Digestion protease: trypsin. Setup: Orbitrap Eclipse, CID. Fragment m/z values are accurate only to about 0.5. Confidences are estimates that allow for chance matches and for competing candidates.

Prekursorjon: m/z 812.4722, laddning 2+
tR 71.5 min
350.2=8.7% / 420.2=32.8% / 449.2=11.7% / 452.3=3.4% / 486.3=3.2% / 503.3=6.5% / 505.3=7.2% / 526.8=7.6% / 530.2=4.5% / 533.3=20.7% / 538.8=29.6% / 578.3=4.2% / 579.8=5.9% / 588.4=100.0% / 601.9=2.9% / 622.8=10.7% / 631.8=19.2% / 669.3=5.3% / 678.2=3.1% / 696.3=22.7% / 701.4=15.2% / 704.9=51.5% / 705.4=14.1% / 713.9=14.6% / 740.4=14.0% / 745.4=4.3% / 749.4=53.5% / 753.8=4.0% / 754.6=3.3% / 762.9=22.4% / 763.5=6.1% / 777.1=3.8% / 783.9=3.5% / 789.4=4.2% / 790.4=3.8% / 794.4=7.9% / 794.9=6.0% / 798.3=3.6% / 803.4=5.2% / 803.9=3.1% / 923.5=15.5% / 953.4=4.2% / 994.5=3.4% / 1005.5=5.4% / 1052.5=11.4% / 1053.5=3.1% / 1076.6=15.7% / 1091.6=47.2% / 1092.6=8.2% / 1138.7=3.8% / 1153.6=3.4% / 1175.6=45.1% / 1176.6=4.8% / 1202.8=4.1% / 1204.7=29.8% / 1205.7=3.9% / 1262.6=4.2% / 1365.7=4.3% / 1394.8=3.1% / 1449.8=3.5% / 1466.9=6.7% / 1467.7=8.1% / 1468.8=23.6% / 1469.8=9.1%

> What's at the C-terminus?
R = arginine.

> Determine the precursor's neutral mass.
1622.930 Da. Working: subtract the proton mass 1.00728 from the m/z, then multiply by 2.

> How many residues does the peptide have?
A total of 13 residues.

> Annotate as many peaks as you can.
y4+ at 486.3 | y9+ at 923.5 | y10+ +A at 994.5 | y11+ +P at 1091.6 | y12+ +I at 1204.7 | b1+ +(tmtpro)-D at 420.2 | b2+ +I at 533.3 | b4+ +PA at 701.4 | b9+ at 1138.7 | b12+ +VLV at 1449.8 | a2+ at 505.3 | prec-H2O++ at 803.4 | y11+ iso1 at 1092.6 | y12+ iso1 at 1205.7

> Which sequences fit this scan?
{"(tmtpro)-DIPAPGPGEVLVR": "99%"}

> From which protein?
2-deoxy-scyllo-inosamine dehydrogenase (KY5_6806c, A0A291QK23), residues 20 to 32.